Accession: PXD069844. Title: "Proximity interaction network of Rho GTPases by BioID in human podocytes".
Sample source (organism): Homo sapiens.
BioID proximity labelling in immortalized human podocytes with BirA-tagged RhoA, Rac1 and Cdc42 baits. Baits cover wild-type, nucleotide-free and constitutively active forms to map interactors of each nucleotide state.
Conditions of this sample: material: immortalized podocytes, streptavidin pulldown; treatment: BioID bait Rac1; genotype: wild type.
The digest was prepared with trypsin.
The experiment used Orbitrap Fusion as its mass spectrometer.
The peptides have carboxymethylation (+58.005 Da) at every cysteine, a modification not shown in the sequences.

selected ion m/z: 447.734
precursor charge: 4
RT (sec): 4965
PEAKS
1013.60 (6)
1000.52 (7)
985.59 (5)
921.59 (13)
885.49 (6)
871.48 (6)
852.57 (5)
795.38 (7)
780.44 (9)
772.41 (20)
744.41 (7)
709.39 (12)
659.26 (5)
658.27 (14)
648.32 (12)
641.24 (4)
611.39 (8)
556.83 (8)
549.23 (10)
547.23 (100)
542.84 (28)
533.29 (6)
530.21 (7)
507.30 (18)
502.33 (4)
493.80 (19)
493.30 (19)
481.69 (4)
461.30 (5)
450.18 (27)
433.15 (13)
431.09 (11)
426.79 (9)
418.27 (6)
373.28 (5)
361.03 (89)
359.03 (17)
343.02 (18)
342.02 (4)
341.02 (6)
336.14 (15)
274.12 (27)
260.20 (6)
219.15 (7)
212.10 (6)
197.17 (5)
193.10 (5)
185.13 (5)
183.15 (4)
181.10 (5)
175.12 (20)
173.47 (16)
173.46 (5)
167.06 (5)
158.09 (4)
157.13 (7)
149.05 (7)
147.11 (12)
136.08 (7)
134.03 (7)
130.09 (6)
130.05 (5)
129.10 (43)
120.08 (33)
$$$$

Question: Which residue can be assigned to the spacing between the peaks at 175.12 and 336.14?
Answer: The step is 161.02; cysteine (C) with carboxymethylation has residue mass 161.01 and matches it.

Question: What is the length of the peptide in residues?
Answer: The peptide has 14 residues.

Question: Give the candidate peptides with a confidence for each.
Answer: {"KIVLRLECVEPNCR": "very high"}

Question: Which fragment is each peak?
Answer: 158.09 -> y1-17, 175.12 -> y1, 274.12 -> y4^2+, 336.14 -> y2, 418.27 -> b7-17^2+, 426.79 -> b7^2+, 433.15 -> y3-17, 450.18 -> y3, 507.30 -> b8^2+, 530.21 -> y4-17, 547.23 -> y4, 556.83 -> b9^2+, 658.27 -> y5-18, 659.26 -> y5-17, 852.57 -> b7, 985.59 -> a8, 1013.60 -> b8